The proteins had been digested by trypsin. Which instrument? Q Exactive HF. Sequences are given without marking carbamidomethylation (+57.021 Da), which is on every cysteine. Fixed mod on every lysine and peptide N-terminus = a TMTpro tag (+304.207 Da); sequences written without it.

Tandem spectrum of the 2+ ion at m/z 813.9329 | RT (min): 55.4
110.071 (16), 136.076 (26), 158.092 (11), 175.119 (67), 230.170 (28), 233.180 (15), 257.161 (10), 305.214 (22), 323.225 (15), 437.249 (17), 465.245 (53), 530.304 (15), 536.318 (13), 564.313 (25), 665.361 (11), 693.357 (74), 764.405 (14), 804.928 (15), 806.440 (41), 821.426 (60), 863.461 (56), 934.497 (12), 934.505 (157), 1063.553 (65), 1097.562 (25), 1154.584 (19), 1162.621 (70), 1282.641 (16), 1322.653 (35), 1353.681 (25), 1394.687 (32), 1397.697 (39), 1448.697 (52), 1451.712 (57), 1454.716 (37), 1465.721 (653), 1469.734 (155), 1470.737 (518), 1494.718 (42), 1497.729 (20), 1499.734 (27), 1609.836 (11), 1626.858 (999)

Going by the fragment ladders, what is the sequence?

The precursor ion (m/z 813.9329, charge 2+) has a neutral mass of 1625.851 Da.

The y series is read from the C-terminus and starts from water plus a proton (19.018):
y1 175.119: +156.101 = R
y 530.304: +355.185 = a gap of unknown composition
y 764.405: +234.101 = a gap that may be A + Y, or F + S, or H + P (this step gives no order)
y 821.426: +57.021 = G
y 934.505: +113.079 = L/I
y 1063.553: +129.048 = E
y 1162.621: +99.068 = V
MH+ - last y ion: 464.24 = C(+57.02) with the terminal +304.21

From the N-terminus, the b series, with one proton (1.007) as its origin:
b1 465.245: +464.238 = C(+57.02) with the terminal +304.21
b2 564.313: +99.068 = V
b3 693.357: +129.044 = E
b4 806.440: +113.083 = L/I
b5 863.461: +57.021 = G
b6 934.497: +71.036 = A
b7 1097.562: +163.065 = Y
b8 1154.584: +57.022 = G
b9 1282.641: +128.057 = Q
b10 1353.681: +71.040 = A
Step from the last b ion to MH+ less water: 255.17 = a gap that may be R + V (this step gives no order)

The complement of y 175.119 lies 99.07 from b 1353.681: V

We match the spectrum to CVELGAYGQAVR, calculated mass 1625.852 Da. The mass differences alone cannot distinguish L from I.

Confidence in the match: 99%
Matched peaks: 136.08 is Imm-Y | 158.09 is y1-NH3 | 175.12 is y1 | 257.16 is y2-NH3 | 305.21 is intact tag | 437.25 is a1 | 465.25 is b1 | 530.30 is y5 | 536.32 is a2 | 564.31 is b2 | 665.36 is a3 | 693.36 is b3 | 764.41 is y7 | 804.93 is precursor-H2O++ | 806.44 is b4 | 821.43 is y8 | 863.46 is b5 | 934.50 is b6 | 934.51 is y9 | 1063.55 is y10 | 1097.56 is b7 | 1154.58 is b8 | 1162.62 is y11 | 1282.64 is b9 | 1353.68 is b10 | 1626.86 is precursor